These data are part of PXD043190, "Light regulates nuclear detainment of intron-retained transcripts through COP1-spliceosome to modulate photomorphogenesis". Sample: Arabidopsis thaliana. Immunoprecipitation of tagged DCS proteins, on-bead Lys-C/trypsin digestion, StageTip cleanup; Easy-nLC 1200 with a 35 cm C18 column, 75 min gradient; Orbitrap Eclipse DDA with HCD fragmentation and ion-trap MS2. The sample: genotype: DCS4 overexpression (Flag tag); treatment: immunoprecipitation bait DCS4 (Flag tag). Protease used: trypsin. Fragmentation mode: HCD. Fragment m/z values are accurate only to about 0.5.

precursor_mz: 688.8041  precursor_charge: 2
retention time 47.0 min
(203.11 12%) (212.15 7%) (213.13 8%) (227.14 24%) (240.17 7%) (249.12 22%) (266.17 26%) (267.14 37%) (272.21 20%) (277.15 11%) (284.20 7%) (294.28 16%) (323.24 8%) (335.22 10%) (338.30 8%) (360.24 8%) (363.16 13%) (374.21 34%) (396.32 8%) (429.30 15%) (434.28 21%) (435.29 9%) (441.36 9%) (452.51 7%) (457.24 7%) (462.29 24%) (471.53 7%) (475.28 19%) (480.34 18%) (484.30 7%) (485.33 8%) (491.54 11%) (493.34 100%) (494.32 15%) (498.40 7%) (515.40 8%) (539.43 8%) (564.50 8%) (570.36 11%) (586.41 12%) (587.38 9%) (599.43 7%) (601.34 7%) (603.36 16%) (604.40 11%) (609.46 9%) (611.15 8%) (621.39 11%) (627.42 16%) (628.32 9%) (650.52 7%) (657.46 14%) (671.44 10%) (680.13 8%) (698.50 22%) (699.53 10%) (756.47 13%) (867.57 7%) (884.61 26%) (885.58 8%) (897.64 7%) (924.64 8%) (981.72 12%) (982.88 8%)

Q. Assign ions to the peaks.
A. 267.14 -> y2 +M[Oxidation]T, 396.32 -> y3 +E, 493.34 -> y4 +P, 621.39 -> y5 +Q, 284.20 -> b3 +EGP, 480.34 -> b5 +PV, 627.42 -> b6 +F, 756.47 -> b7 +E, 884.61 -> b8 +Q, 475.28 -> y4-18, 603.36 -> y5-18, 266.17 -> b3-18, 462.29 -> b5-18, 609.46 -> b6-18, 867.57 -> b8-17, 599.43 -> a6, 680.13 -> precursor-18^2+, 494.32 -> y4 iso1, 885.58 -> b8 iso1

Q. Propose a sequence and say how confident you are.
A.
#1 EGPPVFEQPEM[Oxidation]T	confident

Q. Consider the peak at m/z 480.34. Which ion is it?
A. It is b5 at m/z 480.34: the first 5 residues (EGPPV), charge 1+.

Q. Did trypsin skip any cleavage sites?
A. There are none.

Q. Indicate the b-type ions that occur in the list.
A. b3, b5, b6, b7 and b8.

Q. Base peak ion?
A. m/z 493.34, ion y4, the last 4 residues (PEMT), charge 1+.